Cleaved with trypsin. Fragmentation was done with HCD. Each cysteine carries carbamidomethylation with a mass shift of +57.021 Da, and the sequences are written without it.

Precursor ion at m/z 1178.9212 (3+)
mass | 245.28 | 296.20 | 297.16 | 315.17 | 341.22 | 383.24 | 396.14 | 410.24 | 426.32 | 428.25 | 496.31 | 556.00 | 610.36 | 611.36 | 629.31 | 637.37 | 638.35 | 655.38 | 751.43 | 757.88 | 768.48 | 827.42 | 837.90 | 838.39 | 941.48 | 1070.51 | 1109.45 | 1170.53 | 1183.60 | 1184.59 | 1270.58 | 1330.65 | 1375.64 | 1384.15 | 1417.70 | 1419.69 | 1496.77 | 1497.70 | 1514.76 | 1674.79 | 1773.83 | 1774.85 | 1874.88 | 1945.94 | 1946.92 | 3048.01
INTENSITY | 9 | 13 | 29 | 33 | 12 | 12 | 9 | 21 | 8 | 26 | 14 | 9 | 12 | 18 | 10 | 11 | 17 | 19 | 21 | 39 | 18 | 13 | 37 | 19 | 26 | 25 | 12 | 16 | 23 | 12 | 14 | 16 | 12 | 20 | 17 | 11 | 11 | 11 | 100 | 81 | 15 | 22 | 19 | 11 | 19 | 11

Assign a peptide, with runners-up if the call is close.
LNSLLNILDNYTSQATVCPSFLENSEHEVVK
ID confidence: confident, 99%

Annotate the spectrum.
1514.76 = y13, 1674.79 = y14, 757.88 = y13^2, 837.90 = y14^2, 315.17 = b3, 297.16 = b3-H2O, 428.25 = b4, 941.48 = y8, 1070.51 = y9, 1183.60 = y10, 751.43 = b7-NH3, 410.24 = b4-H2O, 1384.15 = y24^2, 1874.88 = y16, 655.38 = b6, 768.48 = b7, 611.36 = y5, 638.35 = b6-NH3, 1417.70 = y12, 1330.65 = y11, 1773.83 = y15, 827.42 = y7, 341.22 = internal LLN, 1375.64 = y24-NH3^2, 1497.70 = y26^2, 637.37 = b6-H2O, 1945.94 = y17

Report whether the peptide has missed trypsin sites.
It has none.

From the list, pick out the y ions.
y5, y7, y8, y9, y10, y11, y12, y13, y14, y15, y16, y17, y24 and y26.